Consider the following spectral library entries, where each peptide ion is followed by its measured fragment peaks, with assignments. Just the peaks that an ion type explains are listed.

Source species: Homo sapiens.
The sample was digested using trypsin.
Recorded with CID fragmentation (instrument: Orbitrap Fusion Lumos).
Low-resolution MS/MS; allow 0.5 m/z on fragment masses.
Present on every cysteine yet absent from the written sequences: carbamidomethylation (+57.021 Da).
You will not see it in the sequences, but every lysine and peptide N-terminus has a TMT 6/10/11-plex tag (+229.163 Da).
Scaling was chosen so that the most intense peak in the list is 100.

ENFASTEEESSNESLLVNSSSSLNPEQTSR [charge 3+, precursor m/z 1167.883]
691.30/17 "b4"
699.30/8 "y6-H2O"
717.34/100 "y6"
718.38/48 "y6 13C"
831.38/65 "y7"
832.36/31 "y7 13C"
842.51/15 "b13++"
879.26/7 "b6"
933.62/22 "b15-H2O++"
990.47/14 "b7-H2O"
1008.43/12 "b7"
1031.54/14 "y9 or y19++"
1048.25/7 "b17++"
1105.94/10 "b18++"
1119.50/12 "b8-H2O"
1137.52/13 "b8"
1149.24/10 "b19++"
1205.45/9 "y11"
1206.53/9 "y11 13C"
1266.52/18 "b9"
1267.45/16 "b9 13C"
1327.31/15 "b23-H2O++"
1406.59/22 "y13"
1441.60/14 "y27++ or b25++"
1505.69/9 "y14"
1883.76/13 "b15"
1884.78/18 "b15 13C"
Chance of being right: 99%